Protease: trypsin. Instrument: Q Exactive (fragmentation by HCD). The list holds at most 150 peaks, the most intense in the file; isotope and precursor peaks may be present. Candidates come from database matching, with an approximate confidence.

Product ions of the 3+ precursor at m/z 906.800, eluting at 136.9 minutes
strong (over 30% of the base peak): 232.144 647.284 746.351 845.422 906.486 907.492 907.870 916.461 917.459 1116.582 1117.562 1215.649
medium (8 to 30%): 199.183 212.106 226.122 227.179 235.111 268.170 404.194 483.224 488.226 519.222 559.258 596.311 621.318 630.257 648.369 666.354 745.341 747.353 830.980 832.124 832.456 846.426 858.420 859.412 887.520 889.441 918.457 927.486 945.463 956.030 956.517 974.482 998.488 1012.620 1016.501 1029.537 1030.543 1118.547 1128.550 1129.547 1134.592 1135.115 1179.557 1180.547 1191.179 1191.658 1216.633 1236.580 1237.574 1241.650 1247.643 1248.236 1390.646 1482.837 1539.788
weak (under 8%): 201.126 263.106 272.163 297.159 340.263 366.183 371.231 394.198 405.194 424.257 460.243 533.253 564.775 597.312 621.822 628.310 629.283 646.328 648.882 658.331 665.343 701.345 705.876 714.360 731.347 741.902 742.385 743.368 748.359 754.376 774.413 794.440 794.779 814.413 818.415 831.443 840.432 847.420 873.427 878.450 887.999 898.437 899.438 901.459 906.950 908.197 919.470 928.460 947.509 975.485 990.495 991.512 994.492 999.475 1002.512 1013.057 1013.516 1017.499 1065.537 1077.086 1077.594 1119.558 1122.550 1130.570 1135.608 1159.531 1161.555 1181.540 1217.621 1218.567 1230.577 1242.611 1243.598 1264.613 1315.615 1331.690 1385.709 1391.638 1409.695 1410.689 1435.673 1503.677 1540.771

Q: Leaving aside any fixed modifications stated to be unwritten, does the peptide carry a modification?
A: None to report.

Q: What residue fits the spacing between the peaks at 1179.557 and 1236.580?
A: Peak-to-peak difference 57.023; matches glycine (G), residue mass 57.021.

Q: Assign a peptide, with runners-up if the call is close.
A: DFPGAAGEISAYGPGLVSIAVVQDGDGR
Assignment confidence: secure

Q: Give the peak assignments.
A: 201.126 [int. IS], 212.106 [int. GPG], 226.122 [int. PGA], 232.144 [y2], 235.111 [a2], 263.106 [b2], 268.170 [int. PGL], 272.163 [int. ISA], 297.159 [int. PGAA], 371.231 [int. VSIA], 404.194 [y4], 405.194 [y4 isotope], 483.224 [int. PGAAGE], 488.226 [b5], 519.222 [y5], 559.258 [b6], 630.257 [y6-NH3], 647.284 [y6], 741.902 [y15++], 746.351 [y7], 747.353 [y7 isotope], 748.359 [y7 2nd isotope], 845.422 [y8], 846.426 [y8 isotope], 899.438 [y9-NH3], 916.461 [y9], 917.459 [y9 isotope], 918.457 [y9 2nd isotope], 1029.537 [y10], 1030.543 [y10 isotope], 1116.582 [y11], 1179.557 [b12], 1215.649 [y12], 1218.567 [b13-H2O], 1236.580 [b13], 1237.574 [b13 isotope], 1315.615 [b14-H2O], 1390.646 [b15], 1391.638 [b15 isotope]

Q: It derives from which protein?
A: Band 4.1-like protein 2 (EPB41L2, O43491), residues 566 to 593.

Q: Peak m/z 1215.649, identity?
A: The signal at m/z 1215.649 corresponds to y12, namely the last 12 residues (VSIAVVQDGDGR), charge 1+.